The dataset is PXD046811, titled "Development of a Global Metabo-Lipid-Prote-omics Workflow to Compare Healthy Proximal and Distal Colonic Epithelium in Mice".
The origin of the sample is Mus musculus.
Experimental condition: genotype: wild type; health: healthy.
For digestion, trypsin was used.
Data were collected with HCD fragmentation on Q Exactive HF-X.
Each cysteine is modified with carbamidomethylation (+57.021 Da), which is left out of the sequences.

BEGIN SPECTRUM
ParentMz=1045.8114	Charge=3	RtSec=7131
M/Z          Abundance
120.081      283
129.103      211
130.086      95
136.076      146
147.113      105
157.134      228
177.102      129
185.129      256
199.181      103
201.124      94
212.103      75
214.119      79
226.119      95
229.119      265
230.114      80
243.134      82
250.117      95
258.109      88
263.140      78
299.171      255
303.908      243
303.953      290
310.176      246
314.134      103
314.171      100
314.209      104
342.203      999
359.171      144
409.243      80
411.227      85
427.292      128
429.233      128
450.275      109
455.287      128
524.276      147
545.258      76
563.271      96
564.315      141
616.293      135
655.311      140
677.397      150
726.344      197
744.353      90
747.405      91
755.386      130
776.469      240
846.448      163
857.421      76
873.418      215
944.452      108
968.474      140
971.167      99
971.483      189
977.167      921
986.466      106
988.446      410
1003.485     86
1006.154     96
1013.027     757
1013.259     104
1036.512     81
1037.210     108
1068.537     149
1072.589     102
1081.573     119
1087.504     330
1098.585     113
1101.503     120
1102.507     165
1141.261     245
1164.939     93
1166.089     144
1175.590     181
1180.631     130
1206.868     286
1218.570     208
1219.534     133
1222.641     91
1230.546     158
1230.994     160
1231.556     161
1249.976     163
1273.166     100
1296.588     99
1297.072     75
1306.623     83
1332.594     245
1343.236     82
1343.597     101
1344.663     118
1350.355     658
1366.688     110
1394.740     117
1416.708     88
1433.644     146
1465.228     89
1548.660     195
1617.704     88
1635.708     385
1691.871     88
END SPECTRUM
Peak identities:
129.103 → y(1)-H2O
130.086 → y(1)-NH3
147.113 → y(1)
157.134 → a(2)
185.129 → b(2)
201.124 → y(2)-NH3
314.171 → b(3)
545.258 → y(5)-H2O
563.271 → y(5)
616.293 → y(6)-H2O
744.353 → y(7)-H2O
857.421 → y(8)-H2O
944.452 → b(16)(2+)
986.466 → y(9)-H2O
1101.503 → y(10)-H2O
1102.507 → y(19)(2+)
1230.546 → y(11)-H2O
1231.556 → y(21)(2+)
1297.072 → y(22)(2+)
Peptide: ALETQMEEMKTQ(-17.03)LEELEDELQATEDAK (35%)
Neutral mass: 3134.412 Da